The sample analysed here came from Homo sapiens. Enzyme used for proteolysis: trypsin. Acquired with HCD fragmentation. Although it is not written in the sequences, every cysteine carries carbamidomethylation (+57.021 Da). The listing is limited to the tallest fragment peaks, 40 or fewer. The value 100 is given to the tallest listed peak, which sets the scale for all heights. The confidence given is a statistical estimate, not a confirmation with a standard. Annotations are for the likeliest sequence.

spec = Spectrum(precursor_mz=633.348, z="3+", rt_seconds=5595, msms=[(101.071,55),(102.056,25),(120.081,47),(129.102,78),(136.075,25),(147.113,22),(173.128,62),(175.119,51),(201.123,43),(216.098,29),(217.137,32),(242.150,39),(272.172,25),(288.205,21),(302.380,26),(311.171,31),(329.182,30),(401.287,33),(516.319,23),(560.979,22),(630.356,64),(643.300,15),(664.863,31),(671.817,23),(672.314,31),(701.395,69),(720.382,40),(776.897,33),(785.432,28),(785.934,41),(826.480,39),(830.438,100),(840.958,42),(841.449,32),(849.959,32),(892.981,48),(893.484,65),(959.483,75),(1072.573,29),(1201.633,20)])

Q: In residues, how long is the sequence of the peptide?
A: 16 amino acid residues.

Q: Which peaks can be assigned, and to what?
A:
175.119	y1
288.205	y2
401.287	y3
516.319	y4
630.356	y5
701.395	y6
830.438	y7
959.483	y8
1072.573	y9
664.863	y11++
785.432	y13++
892.981	y15++
201.123	b2
329.182	b3
826.480	b7
720.382	y12-NH3++
840.958	y14-NH3++
311.171	b3-H2O
173.128	a2
216.098	int. SQ
242.150	int. QL
101.071	Imm-Q
102.056	Imm-E
785.934	y13++ isotope
893.484	y15++ isotope

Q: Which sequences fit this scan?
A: {"LSQLQKQLEEANDLLR": "very strong"}